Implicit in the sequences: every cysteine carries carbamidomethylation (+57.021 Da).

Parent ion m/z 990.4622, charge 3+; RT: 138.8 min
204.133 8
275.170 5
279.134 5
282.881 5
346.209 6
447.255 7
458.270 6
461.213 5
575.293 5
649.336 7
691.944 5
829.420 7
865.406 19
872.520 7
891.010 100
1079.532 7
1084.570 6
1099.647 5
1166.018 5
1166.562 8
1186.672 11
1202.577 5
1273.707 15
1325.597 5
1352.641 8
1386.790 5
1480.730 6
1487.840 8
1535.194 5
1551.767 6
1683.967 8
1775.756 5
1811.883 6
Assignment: AFQNLSSVFTSSGYQGESTLTDAMTAAGK (90%)
Share of listed intensity explained: 27%; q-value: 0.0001; Measured neutral mass: 2968.365 Da
Peak identities:
204.133 8 y(2)
275.170 5 y(3)
279.134 5 ?
282.881 5 ?
346.209 6 y(4)
447.255 7 y(5)
458.270 6 ?
461.213 5 b(4)
575.293 5 ?
649.336 7 y(7)
691.944 5 ?
829.420 7 b(8)-H2O
865.406 19 y(9)
872.520 7 ?
891.010 100 ?
1079.532 7 y(11)
1084.570 6 ?
1099.647 5 ?
1166.018 5 ?
1166.562 8 y(12)
1186.672 11 ?
1202.577 5 ?
1273.707 15 ?
1325.597 5 ?
1352.641 8 y(14)
1386.790 5 ?
1480.730 6 ?
1487.840 8 ?
1535.194 5 ?
1551.767 6 ?
1683.967 8 ?
1775.756 5 ?
1811.883 6 ?

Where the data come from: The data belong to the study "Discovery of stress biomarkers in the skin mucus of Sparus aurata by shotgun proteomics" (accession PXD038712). Taxonomy: Sparus aurata. Experimental condition: material: skin mucus; treatment: hypoxia. The digest was prepared with trypsin. Note that the instrument was Q Exactive.